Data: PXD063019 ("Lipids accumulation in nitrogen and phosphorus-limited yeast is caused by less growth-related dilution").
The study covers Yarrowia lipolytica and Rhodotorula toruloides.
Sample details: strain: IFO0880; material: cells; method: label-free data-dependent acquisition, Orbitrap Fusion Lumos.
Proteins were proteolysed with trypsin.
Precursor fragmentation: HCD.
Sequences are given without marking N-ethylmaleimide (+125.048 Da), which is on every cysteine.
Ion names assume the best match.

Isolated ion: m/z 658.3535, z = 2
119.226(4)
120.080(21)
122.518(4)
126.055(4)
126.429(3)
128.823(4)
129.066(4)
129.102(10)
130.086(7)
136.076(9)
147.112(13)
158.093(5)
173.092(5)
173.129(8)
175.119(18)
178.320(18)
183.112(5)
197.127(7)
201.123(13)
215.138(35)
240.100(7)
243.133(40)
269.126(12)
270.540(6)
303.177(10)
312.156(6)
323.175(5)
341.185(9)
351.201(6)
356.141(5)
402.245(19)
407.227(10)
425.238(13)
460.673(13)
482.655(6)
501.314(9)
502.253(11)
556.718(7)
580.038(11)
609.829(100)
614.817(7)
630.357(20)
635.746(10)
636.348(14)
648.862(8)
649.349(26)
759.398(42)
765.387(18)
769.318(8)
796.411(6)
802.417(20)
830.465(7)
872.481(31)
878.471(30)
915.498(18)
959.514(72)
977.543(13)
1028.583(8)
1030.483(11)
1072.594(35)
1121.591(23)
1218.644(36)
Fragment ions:
120.080: immonium F
158.093: y(1)-NH3
175.119: y(1)
215.138: internal LE-CO
243.133: internal LE
402.245: y(3)
609.829: y(11)++
636.348: y(5)
649.349: p-H2O++
765.387: y(6)
878.471: y(7)
977.543: y(8)
1121.591: y(10)
1218.644: y(11)
Potential peptides:
1. PPGSVLESFINR, 99%
Modified residues: none
Monoisotopic mass: 1314.6932 Da
Cleavages seen: 8 of 11
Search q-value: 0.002
Termini: one end was not made by the enzyme
Residues the ladder does not order: G3-S4, S8-F9, I10-N11